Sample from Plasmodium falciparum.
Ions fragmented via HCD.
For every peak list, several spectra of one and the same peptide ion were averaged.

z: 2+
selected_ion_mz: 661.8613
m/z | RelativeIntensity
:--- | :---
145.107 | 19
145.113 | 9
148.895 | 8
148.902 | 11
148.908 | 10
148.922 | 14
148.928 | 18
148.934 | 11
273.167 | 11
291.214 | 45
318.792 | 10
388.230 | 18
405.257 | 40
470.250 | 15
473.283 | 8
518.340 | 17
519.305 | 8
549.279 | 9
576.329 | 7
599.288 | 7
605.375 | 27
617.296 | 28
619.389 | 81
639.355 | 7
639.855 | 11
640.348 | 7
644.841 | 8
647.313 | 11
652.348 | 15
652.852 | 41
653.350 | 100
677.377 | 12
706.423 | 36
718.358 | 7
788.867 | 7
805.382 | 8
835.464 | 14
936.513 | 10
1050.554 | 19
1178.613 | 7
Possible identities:
- (+144.10)-QNTETSLNK(+144.10) (confidence 99%)
Explained intensity: 61%
Order not fixed by the main ion series: none
Identified fragments:
653.350 parent-NH3²⁺
291.214 y1
652.852 parent-H2O²⁺
405.257 y2
706.423 y5
617.296 b4
605.375 y4
145.107 whole tag
1050.554 y8
388.230 y2-NH3
518.340 y3
470.250 b3-H2O
835.464 y6
273.167 b1
936.513 y7
805.382 b6
599.288 b4-H2O
718.358 b5